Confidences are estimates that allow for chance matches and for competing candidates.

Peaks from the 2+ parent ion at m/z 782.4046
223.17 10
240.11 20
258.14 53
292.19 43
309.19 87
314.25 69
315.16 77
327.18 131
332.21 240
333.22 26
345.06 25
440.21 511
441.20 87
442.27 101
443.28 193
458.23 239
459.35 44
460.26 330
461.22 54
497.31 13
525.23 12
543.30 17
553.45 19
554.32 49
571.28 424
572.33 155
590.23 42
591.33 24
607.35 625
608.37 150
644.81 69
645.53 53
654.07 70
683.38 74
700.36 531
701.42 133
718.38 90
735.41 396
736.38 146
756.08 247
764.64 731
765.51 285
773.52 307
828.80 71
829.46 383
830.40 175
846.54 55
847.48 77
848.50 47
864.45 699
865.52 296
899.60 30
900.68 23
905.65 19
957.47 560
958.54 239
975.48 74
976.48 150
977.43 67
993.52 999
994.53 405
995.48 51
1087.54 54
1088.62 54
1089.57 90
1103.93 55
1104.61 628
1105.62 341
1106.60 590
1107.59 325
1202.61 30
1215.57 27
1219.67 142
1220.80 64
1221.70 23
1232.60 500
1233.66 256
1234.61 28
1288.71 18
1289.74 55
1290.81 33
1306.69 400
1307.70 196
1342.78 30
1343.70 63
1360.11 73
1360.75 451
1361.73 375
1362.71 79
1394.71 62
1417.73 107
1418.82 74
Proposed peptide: TEEVIQKFQEGAGK, probability 0.70; TEEIVQKFQEGAGK, probability 0.05
Observed mass: 1562.795 Da
Ions assigned, assuming the first: {"332.21": "y(4)", "461.22": "y(5)", "736.38": "y(7)", "864.45": "y(8)", "1105.62": "y(10)", "700.36": "b(6)", "1232.60": "b(10)", "1289.74": "b(11)", "1360.75": "b(12)", "1417.73": "b(13)", "258.14": "y(3)-17", "314.25": "y(4)-18", "315.16": "y(4)-17", "443.28": "y(5)-18", "571.28": "y(6)-18", "718.38": "y(7)-18", "846.54": "y(8)-18", "847.48": "y(8)-17", "1087.54": "y(10)-18", "554.32": "b(5)-18", "683.38": "b(6)-17", "957.47": "b(8)-18", "1215.57": "b(10)-17", "1342.78": "b(12)-18", "1343.70": "b(12)-17", "773.52": "precursor-18(2+)", "701.42": "b(6) isotope", "848.50": "y(8)-17 isotope", "865.52": "y(8) isotope", "1233.66": "b(10) isotope", "1290.81": "b(11) isotope", "1361.73": "b(12) isotope", "1418.82": "b(13) isotope"}

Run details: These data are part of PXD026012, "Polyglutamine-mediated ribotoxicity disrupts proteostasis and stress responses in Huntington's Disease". Organisms in this study: Homo sapiens and Mus musculus. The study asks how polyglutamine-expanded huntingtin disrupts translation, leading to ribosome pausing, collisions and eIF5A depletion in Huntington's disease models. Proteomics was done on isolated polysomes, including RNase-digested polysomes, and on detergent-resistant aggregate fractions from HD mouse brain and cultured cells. Recorded for this sample: method: CID, ion trap MS/MS peak list (MaxQuant). Enzymatic digestion was performed using trypsin. Fragment masses are of low resolution, good to about 0.5 m/z.